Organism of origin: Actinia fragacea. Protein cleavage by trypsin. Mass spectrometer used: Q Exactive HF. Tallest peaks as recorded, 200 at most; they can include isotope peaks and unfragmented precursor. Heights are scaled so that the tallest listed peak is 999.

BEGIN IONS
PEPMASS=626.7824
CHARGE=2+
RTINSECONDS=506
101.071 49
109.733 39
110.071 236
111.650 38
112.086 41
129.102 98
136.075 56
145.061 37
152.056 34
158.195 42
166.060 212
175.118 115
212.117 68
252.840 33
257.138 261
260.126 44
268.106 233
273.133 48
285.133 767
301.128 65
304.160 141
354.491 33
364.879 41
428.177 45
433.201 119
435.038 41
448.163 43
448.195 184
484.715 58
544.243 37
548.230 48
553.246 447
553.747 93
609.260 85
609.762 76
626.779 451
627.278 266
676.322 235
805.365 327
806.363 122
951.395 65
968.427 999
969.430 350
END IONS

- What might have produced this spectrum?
  1. FHYEKDEER (very high)

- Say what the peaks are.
  175.118 [y1 +R], 304.160 [y2 +E], 433.201 [y3 +E], 548.230 [y4 +D], 676.322 [y5 +K], 805.365 [y6 +E], 968.427 [y7 +Y], 484.715 [y7^2], 553.246 [y8^2 +H], 285.133 [b2 +FH], 448.195 [b3 +Y], 951.395 [y7-NH3], 544.243 [y8-H2O^2], 257.138 [a2], 626.779 [prec^2], 273.133 [HY-CO internal], 301.128 [HY internal], 110.071 [immonium H], 112.086 [immonium R-NH3], 136.075 [immonium Y], 553.747 [y8^2 13C], 627.278 [prec^2 13C], 806.363 [y6 13C], 969.430 [y7 13C]